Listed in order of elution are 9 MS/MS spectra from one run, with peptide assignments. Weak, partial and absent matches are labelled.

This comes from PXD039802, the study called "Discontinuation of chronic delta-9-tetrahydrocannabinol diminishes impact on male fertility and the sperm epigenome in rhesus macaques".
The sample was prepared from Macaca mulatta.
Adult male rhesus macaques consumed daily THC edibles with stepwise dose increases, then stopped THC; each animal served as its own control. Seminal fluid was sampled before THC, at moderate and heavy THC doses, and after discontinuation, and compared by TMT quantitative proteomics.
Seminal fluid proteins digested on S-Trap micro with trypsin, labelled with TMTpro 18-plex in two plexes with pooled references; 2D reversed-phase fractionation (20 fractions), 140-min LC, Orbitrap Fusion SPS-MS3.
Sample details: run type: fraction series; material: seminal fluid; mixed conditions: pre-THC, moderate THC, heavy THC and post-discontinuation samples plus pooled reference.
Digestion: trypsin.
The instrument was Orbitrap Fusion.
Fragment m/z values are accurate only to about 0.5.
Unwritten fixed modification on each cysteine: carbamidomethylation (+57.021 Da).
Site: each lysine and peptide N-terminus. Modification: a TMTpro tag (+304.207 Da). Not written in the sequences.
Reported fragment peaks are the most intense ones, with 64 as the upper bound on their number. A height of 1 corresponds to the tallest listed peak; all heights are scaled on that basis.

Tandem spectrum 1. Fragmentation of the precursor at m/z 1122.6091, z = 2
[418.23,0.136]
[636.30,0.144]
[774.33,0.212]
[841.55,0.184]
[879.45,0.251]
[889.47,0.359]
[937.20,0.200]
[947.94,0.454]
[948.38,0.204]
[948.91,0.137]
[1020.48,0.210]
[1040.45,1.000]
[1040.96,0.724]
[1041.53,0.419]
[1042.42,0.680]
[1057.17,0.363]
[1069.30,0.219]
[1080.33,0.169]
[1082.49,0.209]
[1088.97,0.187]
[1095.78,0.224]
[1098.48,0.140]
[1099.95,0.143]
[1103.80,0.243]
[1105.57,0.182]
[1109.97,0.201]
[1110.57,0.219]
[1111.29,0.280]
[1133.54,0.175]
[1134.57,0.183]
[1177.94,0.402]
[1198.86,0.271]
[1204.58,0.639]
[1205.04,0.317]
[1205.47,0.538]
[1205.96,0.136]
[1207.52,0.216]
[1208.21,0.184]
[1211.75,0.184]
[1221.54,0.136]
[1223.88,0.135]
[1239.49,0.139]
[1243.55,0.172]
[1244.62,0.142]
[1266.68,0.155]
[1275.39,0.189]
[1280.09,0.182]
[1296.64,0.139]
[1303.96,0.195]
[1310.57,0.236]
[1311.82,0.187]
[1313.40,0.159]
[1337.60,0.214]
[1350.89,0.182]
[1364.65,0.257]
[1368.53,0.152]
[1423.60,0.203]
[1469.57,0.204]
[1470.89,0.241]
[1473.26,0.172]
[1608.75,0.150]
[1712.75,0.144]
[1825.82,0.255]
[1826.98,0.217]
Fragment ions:
636.30	y3 +QGK
879.45	y6 +GSV
1110.57	y8 +CA
1469.57	y11 +DMI
1712.75	y13 +QD
1825.82	y14 +I
418.23	b1 +L
774.33	b4 +IQD
889.47	b5 +D
1020.48	b6 +M
1133.54	b7 +I
1364.65	b9 +CA
1105.57	a7
1826.98	y14 M+1
Proposed peptide: LIQDDMICAGSVQGK as its M+1 isotope
Conf.: secure
Not ruled out: none close
Formula: C83[13C]14H165N21[15N]4O30S2

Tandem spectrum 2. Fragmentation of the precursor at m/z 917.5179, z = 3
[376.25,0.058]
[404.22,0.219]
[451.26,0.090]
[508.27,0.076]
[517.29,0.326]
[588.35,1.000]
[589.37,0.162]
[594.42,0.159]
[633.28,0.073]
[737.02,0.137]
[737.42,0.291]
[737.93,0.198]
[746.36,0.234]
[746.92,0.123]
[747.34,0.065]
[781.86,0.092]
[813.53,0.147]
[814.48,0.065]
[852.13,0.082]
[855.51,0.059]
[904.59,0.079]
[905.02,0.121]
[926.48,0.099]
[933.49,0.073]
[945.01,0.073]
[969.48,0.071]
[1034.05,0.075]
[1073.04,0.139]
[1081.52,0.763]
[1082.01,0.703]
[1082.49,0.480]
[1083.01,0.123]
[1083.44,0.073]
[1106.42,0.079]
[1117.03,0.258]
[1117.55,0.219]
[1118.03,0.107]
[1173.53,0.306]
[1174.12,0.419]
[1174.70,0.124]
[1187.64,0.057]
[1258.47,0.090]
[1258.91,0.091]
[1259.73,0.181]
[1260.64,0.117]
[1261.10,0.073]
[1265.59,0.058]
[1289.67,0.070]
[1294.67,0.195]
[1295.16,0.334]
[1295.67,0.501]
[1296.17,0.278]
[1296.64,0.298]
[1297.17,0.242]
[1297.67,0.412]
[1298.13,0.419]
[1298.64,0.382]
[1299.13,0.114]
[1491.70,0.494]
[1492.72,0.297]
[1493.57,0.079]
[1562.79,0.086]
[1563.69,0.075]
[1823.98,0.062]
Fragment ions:
451.26	y1 +K
1081.52	y6
1265.59	y8 +IA
633.28	y8++
1491.70	y10 +PE
746.36	y10++
1562.79	y11 +A
781.86	y11++
855.51	y12++ +F
1823.98	y13 +N
969.48	y14++ +I
1082.01	y16++ +PQ
1117.03	y17++ +A
1174.12	y18++ +L
404.22	b1 +V
517.29	b2 +L
588.35	b3 +A
813.53	b5 +PQ
926.48	b6 +I
1187.64	b8 +NF
594.42	b8++
737.42	y10-H2O++
376.25	a1
1073.04	y16-NH3++ or y16-H2O++
814.48	b5 M+1
1492.72	y10 M+1
1563.69	y11 M+1
Proposed peptide: VLAPQINFAPEIASEEERK as its M+1 isotope
Conf.: probable
Not ruled out: VLAPQIN[+0.9840]FAPEIASEEERK, outside chance
Deamidation and a 13C precursor both add about 1 Da.
Formula: C111[13C]14H203N27[15N]4O37

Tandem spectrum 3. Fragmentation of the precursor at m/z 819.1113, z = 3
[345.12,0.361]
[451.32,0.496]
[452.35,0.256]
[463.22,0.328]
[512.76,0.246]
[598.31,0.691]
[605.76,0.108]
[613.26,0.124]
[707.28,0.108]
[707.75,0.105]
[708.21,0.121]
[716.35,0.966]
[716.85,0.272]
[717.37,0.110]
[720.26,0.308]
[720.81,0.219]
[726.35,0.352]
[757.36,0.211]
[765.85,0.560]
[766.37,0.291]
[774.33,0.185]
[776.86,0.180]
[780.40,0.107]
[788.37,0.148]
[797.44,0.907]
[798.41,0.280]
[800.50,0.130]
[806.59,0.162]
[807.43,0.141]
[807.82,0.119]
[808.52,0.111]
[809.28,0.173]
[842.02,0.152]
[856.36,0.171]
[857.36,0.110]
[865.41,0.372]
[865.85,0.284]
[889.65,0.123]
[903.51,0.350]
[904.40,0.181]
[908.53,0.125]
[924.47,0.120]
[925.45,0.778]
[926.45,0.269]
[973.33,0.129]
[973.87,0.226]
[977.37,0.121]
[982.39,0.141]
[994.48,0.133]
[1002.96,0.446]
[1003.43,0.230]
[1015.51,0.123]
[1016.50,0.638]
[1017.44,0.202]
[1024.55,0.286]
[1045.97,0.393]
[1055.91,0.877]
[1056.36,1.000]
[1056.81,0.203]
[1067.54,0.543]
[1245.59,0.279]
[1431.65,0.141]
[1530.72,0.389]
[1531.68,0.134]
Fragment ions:
451.32	y1 +K
598.31	y2 +M[+15.9949]
726.35	y3 +Q
797.44	y4 +A
925.45	y5 +Q
463.22	y5++
1024.55	y6 +V
512.76	y6++
605.76	y7++ +W
720.26	y9++ +NN[+0.9840]
776.86	y10++ +I
774.33	b4
903.51	b5 +E
1016.50	b6 +I
1245.59	b8 +NN[+0.9840]
1431.65	b9 +W
716.35	b9++
1530.72	b10 +V
765.85	b10++
865.41	b12++ +QA
1002.96	b14++ +QM[+15.9949]
780.40	y4-NH3
908.53	y5-NH3
707.28	b9-H2O++
856.36	b12-H2O++
798.41	y4 M+1
904.40	b5 M+1
926.45	y5 M+1
1017.44	b6 M+1
1531.68	b10 M+1
Proposed peptide: LDLQEINN[+0.9840]WVQAQM[+15.9949]K
Conf.: uncertain
Not ruled out: LDLQEIN[+0.9840]NWVQAQM[+15.9949]K, uncertain
The doubt is over which residue is modified.

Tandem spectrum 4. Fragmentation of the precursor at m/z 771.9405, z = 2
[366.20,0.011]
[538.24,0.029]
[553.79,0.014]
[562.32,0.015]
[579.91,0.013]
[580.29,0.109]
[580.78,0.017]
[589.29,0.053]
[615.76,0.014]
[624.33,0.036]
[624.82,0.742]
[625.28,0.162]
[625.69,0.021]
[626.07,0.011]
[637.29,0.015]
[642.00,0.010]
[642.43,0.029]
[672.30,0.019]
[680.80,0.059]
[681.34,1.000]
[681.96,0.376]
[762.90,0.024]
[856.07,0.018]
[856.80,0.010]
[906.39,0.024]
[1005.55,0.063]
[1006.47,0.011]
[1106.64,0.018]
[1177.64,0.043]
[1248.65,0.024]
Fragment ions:
366.20	y3 +ALY
538.24	y5 +TA
562.32	b3 +SGL
906.39	b7
1005.55	b8 +V
1106.64	b9 +T
1177.64	b10 +A
1248.65	b11 +A
762.90	p-H2O++
1006.47	b8 M+1
Proposed peptide: SGLSSGLVTAALY
Conf.: probable
Not ruled out: none close
Formula: C63[13C]7H116N14[15N]2O22

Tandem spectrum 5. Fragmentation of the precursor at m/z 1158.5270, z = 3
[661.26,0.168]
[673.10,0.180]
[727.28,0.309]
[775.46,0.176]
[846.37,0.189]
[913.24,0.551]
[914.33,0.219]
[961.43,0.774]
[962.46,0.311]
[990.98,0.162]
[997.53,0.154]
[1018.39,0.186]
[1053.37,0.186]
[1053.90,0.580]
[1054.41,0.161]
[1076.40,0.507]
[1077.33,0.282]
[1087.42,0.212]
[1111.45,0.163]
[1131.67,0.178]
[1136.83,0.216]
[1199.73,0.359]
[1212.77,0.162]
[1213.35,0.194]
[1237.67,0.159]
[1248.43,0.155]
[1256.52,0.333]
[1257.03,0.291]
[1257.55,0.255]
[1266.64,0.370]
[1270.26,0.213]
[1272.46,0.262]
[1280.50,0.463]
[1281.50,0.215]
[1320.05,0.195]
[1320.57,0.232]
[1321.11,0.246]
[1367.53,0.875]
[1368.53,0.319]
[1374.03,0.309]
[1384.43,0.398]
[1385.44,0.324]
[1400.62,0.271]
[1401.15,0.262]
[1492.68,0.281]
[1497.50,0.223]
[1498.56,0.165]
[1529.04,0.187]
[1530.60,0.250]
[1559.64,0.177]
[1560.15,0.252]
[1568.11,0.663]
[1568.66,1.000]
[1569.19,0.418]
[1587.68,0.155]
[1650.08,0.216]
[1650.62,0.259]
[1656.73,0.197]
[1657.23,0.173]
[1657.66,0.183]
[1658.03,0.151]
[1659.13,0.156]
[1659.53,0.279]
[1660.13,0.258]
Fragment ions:
727.28	y5
913.24	y6 +W
1076.40	y7 +Y
1213.35	y8 +H
1385.44	y10 +N[+0.9840]G
1498.56	y11 +I
1053.90	y16++
1111.45	y17++ +D
1257.03	y20++ +GSF
1529.04	y25++
661.26	b3 +INE
775.46	b4 +N
846.37	b5 +A
961.43	b6 +D
1018.39	b7 +G
1367.53	b10 +SFD
1530.60	b11 +Y
1587.68	b12 +G
1199.73	b19++
1374.03	b21++ +YW
1568.66	b24++ +CND
1650.62	b25++ +Y
1087.42	b8-H2O
1559.64	a12 or b24-H2O++
914.33	y6 M+1
962.46	b6 M+1
1077.33	y7 M+1
1368.53	b10 M+1
Proposed peptide: INENADGSFDYGLFQIN[+0.9840]GHYWCNDYR
Conf.: favoured
Not ruled out: INENADGSFDYGLFQINGHYWCNDYR as its M+1 isotope, outside chance
Deamidation and a 13C precursor both add about 1 Da.

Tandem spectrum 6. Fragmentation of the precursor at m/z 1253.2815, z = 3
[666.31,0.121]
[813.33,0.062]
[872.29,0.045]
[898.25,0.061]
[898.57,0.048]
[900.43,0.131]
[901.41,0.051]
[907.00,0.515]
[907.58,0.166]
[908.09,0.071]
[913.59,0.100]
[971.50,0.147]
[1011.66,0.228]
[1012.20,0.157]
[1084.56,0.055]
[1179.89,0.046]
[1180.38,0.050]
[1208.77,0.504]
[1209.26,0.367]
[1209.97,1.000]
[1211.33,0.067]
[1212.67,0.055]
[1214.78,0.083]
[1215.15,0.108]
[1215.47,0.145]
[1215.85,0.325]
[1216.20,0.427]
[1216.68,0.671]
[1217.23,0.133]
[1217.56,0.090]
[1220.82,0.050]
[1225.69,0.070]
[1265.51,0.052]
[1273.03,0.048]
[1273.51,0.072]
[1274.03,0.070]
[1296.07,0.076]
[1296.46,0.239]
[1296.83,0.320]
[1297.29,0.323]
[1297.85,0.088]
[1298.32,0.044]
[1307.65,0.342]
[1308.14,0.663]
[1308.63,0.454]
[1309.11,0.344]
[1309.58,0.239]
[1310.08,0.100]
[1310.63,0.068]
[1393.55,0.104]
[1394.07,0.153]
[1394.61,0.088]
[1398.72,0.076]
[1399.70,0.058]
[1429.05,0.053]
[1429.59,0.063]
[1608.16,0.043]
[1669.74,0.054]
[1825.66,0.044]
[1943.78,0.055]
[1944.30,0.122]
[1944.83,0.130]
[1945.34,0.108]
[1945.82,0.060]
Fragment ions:
666.31	y3 +SQK
813.33	y4 +F
900.43	y5 +S
971.50	y6 +A
1084.56	y7 +I
1212.67	y8 +Q
1669.74	y12
1265.51	b9
1216.68	b19++
1273.51	b20++ +L
1394.07	b22++ +QI
1429.59	b23++ +A
901.41	y5 M+1
Proposed peptide: SLWN[+0.9840]GDTGECTDNAYVDTQLQIASFSQK
Conf.: favoured
Not ruled out: SLWNGDTGECTDNAYVDTQLQIASFSQK as its M+1 isotope, outside chance
Deamidation and a 13C precursor both add about 1 Da.

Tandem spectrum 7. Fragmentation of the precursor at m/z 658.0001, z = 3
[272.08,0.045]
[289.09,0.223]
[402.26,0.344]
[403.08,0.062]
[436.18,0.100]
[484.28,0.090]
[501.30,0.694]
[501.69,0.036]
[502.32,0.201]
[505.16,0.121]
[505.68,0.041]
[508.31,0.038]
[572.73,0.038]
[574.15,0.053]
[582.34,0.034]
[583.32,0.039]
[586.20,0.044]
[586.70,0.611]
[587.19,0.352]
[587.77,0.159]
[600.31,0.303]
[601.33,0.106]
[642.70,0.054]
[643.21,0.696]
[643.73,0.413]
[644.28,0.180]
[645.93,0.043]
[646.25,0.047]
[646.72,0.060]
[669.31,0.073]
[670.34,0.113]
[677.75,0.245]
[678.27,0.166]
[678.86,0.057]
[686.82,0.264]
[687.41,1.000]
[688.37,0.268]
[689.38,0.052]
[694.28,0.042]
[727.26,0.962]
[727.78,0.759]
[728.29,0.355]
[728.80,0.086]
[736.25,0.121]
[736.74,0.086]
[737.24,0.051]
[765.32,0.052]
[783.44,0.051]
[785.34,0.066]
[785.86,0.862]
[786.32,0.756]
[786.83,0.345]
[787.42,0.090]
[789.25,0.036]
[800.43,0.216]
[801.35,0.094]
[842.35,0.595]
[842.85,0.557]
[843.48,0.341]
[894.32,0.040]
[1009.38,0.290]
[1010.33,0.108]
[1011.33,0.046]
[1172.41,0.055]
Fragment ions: no assignments
Proposed peptide: unassigned

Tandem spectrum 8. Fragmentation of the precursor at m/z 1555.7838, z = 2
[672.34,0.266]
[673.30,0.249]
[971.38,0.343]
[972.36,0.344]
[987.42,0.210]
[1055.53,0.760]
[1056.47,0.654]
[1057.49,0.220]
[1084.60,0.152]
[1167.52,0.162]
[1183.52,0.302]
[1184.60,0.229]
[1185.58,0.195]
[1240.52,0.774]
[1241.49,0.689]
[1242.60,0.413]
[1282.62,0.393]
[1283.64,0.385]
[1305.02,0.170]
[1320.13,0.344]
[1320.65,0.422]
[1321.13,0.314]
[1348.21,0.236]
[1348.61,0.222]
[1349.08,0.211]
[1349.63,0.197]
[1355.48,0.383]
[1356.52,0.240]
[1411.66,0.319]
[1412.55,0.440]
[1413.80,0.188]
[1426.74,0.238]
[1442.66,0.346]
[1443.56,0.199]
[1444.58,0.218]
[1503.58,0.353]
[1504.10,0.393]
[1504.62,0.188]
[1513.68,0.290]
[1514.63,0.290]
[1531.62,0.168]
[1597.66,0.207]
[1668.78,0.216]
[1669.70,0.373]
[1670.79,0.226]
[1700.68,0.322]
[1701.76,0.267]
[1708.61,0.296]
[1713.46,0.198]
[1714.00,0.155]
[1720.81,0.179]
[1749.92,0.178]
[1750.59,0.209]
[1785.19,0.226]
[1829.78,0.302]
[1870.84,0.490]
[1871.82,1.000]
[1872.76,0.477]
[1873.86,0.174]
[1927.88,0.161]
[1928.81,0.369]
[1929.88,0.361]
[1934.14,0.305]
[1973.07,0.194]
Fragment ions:
1055.53	y6
1240.52	y8 +GQ
1355.48	y9 +N[+0.9840]
1442.66	y10 +S
1513.68	y11 +A
672.34	b3 +GFY
971.38	b6 +PSD
1084.60	b7 +I
1282.62	b9 +VV
1411.66	b10 +E
1597.66	b11 +W
1668.78	b12 +A
1870.84	b14 +SN[+0.9840]
1183.52	y7 or b8
1927.88	y14 or b15
1241.49	y8 M+1
1283.64	b9 M+1
1356.52	y9 M+1
1443.56	y10 M+1
1514.63	y11 M+1
Proposed peptide: GFYPSDIVVEWASN[+0.9840]GQPENTYK
Conf.: uncertain
Not ruled out: GFYPSDIVVEWASNGQPEN[+0.9840]TYK, outside chance; GFYPSDIVVEWASNGQ[+0.9840]PENTYK, outside chance
The doubt is over which residue is modified.

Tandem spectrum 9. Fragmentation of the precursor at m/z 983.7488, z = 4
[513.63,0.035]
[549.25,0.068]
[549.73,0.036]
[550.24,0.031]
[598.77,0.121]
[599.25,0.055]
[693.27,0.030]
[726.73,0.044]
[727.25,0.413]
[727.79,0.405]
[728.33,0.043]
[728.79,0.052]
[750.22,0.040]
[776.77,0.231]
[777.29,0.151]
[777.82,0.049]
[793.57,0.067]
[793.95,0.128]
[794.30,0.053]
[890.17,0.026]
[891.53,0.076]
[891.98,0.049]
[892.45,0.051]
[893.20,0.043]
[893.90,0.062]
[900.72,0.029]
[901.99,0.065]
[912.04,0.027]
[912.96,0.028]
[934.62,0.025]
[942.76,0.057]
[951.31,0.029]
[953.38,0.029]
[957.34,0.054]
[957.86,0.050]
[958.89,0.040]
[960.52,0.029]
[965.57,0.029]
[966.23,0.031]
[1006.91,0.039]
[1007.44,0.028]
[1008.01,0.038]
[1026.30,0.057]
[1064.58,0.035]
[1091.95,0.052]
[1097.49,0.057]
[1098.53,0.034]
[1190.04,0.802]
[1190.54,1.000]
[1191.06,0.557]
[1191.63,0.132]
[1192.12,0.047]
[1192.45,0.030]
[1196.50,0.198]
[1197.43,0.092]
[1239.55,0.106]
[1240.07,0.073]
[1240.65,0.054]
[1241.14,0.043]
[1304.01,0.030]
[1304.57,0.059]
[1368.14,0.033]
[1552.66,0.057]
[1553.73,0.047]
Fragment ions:
957.34	y16++
1006.91	y17++ +V
1091.95	y19++ +GL
1190.54	y21++ +PV
793.95	y21+++
1239.55	y22++ +V
1368.14	y24++ +QE
693.27	b3 +ECV
750.22	b4 +G
1026.30	b6 +FE
1097.49	b7 +A
1196.50	b8 +V
598.77	b8++
727.25	b10++ +QE
1552.66	b11 +V
776.77	b11++
1098.53	b7 M+1
1197.43	b8 M+1
1553.73	b11 M+1
Proposed peptide: ECVGFEAVQEVPVGLVQPASAALYDYYNPERR as its M+1 isotope
Conf.: probable
Not ruled out: none close
Formula: C170[13C]7H269N43[15N]2O54S